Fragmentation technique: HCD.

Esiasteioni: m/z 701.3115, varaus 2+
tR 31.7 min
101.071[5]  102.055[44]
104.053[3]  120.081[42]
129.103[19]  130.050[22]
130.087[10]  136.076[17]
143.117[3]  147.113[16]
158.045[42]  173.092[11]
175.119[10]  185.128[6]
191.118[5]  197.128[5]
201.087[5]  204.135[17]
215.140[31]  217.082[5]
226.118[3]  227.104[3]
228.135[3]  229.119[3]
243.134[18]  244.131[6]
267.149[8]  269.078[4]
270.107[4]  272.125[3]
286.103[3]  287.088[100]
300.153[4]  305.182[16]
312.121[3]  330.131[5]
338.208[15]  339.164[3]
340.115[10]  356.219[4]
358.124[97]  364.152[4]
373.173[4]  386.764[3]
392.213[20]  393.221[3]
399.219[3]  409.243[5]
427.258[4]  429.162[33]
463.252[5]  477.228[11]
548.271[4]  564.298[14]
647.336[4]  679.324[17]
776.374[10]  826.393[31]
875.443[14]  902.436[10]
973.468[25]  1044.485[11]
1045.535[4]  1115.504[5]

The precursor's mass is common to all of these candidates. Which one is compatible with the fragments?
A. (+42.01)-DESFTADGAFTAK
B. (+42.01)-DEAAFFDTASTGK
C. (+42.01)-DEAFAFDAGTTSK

Pick B, (+42.01)-DEAAFFDTASTGK. Count the b and y ions that match: 3 for A, 13 for B and 8 for C.

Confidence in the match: high
Ion assignments: 147.113: y1; 204.135: y2; 305.182: y3; 392.213: y4; 463.252: y5; 564.298: y6; 679.324: y7; 826.393: y8; 973.468: y9; 158.045: b1; 287.088: b2; 358.124: b3; 429.162: b4; 129.103: y1-18; 130.087: y1-17; 269.078: b2-18; 340.115: b3-18; 130.050: a1; 330.131: a3; 173.092: int TA; 201.087: int EA; 217.082: int DT; 272.125: int EAA; 364.152: int FDT; 102.055: immonium E; 120.081: immonium F